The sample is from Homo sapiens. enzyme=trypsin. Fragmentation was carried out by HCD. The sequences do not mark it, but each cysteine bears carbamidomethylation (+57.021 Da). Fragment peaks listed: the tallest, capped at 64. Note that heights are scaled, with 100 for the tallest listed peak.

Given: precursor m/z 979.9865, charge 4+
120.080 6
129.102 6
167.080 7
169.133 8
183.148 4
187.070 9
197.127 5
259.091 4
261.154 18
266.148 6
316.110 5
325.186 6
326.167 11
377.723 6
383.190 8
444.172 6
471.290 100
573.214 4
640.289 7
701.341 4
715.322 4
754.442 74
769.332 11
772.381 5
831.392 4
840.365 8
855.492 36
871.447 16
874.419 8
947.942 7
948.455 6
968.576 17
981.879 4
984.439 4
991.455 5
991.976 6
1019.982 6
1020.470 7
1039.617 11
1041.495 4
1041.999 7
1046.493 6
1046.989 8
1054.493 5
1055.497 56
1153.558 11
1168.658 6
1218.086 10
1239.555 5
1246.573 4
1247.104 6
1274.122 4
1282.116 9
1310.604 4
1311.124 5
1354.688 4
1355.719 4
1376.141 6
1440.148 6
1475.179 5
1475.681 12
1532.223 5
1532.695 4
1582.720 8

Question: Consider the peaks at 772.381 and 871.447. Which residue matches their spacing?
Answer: The residue matching the gap of 99.066 is valine (V), residue mass 99.068.

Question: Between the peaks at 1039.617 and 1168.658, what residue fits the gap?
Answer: gap=129.041; residue=glutamate (E); residue mass=129.043

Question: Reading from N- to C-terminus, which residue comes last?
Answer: Lysine (K)

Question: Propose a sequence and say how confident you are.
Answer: KGDLDTAAVKVEFDEEFSGAPVEGAGEEALTPSVPINK
Probability: 0.99
Could also be: -

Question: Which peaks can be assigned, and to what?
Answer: immonium F (120.08), y(1)-18 (129.10), int PV-28 (169.13), int EG (187.07), int PV (197.13), int EE (259.09), y(2) (261.15), int GEE (316.11), int PIN (325.19), int PVE (326.17), y(7)^2 (377.72), int PVEG (383.19), y(4) (471.29), b(7) (701.34), y(7) (754.44), b(8) (772.38), b(24)^3 (831.39), y(8) (855.49), b(9) (871.45), b(16)^2 (874.42), b(17)^2 (947.94), y(9) (968.58), b(18)^2 (991.46), b(19)^2 (1019.98), y(10) (1039.62), b(20)-18^2 (1046.49), b(20)-17^2 (1046.99), b(20)^2 (1055.50), b(22)^2 (1153.56), y(11) (1168.66), b(23)^2 (1218.09), b(24)^2 (1246.57), b(25)^2 (1282.12), b(26)^2 (1310.60), b(29)^2 (1475.18), b(29)^2 M+1 (1475.68)

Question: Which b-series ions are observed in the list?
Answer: b7, b8, b9, b16, b17, b18, b19, b20, b22, b23, b24, b25, b26 and b29.